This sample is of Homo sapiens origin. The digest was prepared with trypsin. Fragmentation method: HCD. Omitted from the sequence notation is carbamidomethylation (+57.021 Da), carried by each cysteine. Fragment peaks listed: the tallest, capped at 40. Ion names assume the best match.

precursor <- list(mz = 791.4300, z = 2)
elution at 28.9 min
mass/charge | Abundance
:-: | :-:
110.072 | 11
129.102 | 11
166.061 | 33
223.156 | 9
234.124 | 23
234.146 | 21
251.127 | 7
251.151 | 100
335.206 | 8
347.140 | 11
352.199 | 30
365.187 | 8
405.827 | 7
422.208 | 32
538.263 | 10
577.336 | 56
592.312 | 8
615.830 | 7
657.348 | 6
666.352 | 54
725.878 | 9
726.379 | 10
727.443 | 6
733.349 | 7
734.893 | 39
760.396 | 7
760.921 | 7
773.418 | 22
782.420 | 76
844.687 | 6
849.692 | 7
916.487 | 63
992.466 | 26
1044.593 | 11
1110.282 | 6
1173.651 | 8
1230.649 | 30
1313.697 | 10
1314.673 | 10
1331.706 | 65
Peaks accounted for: 234.146 [y2]; 365.187 [y3]; 422.208 [y4]; 592.312 [y6]; 916.487 [y9]; 1044.593 [y10]; 1173.651 [y11]; 1230.649 [y12]; 615.830 [y12^2]; 1331.706 [y13]; 734.893 [y14^2]; 251.151 [b2]; 352.199 [b3]; 538.263 [b5]; 666.352 [b6]; 129.102 [y1-H2O]; 1313.697 [y13-H2O]; 1314.673 [y13-NH3]; 657.348 [y13-H2O^2]; 725.878 [y14-H2O^2]; 726.379 [y14-NH3^2]; 223.156 [a2]; 782.420 [p-H2O^2]; 110.072 [imm. H]
Best hit: IHTGEKPLNGIGMSK (firm)
Molecular formula: C68H116N20O21S
Backbone bonds with an ion: 10 of 14
Measured neutral mass: 1580.845 Da
Stretches of unproven order: P7-N9, G10-I11, S14-K15